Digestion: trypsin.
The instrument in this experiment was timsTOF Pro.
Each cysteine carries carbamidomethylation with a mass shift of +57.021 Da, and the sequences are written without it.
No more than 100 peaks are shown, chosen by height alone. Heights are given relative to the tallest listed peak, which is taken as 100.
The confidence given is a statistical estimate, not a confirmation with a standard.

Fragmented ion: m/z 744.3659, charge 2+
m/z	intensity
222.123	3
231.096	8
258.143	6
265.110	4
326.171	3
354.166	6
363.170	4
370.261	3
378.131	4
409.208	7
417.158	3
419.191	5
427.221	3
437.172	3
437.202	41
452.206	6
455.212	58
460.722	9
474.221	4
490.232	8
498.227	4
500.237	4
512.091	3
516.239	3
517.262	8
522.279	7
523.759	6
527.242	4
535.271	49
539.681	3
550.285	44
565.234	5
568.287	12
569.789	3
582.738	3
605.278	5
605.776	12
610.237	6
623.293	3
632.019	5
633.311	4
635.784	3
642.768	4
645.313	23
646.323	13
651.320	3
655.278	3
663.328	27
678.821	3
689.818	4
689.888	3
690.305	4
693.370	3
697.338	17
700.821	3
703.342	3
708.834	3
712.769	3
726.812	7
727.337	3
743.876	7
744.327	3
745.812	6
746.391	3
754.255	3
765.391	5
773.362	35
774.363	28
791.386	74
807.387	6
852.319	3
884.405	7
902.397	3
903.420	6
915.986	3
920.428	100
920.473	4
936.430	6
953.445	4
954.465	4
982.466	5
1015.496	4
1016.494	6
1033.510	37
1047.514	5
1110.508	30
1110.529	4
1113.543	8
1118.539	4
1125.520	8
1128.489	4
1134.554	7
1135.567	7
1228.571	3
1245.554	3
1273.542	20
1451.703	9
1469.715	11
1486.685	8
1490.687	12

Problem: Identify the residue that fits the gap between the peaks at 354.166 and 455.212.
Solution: Here the gap is 101.046, a match for threonine (T) with its residue mass of 101.048.

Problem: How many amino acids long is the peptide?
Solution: Residues: 13.

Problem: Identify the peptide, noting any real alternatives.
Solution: (pyro)-QIETLEQQGTTEK (99%)

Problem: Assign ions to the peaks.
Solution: 231.10 int(ET), 258.14 y2-18, 326.17 a3, 354.17 b3, 437.20 b4-18, 452.21 y8-17^2, 455.21 b4, 460.72 y8^2, 517.26 y9^2, 535.27 y5, 550.29 b5-18, 568.29 b5, 623.29 y11-18^2, 645.31 y6-18, 663.33 y6, 697.34 b6, 791.39 y7, 807.39 b7-18, 920.43 y8, 936.43 b8-17, 953.45 b8, 1015.50 y9-18, 1016.49 y9-17, 1033.51 y9, 1134.55 y10, 1135.57 y10 isotope

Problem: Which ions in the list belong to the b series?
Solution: b3, b4, b5, b6 and b8.